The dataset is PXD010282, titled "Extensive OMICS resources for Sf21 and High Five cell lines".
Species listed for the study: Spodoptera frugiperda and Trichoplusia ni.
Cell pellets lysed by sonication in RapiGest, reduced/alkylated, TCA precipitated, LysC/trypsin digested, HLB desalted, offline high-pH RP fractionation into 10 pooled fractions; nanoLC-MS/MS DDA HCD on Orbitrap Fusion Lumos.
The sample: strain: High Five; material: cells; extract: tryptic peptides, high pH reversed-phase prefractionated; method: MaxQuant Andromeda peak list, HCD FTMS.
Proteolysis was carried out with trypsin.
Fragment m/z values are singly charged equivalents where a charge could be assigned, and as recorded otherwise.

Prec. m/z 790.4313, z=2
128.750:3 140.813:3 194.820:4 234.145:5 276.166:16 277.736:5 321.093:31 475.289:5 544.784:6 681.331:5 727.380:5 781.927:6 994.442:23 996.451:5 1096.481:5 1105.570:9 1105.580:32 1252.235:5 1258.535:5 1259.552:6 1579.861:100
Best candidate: RNLELQVHDLQSK - 90%
Calculated mass: 1578.8478 Da
Protein match: Golgin subfamily A member 2 (LOC113501252, A0A7E5WBU3)
Residues: 107-119
Species: Trichoplusia ni
Observed mass: 1578.848 Da
Assigned peaks: {"y2": 234.145, "y4": 475.289, "b9-NH3(2+)": 544.784, "y6": 727.380, "parent-NH3(2+)": 781.927, "b9": 1105.570, "parent": 1579.861}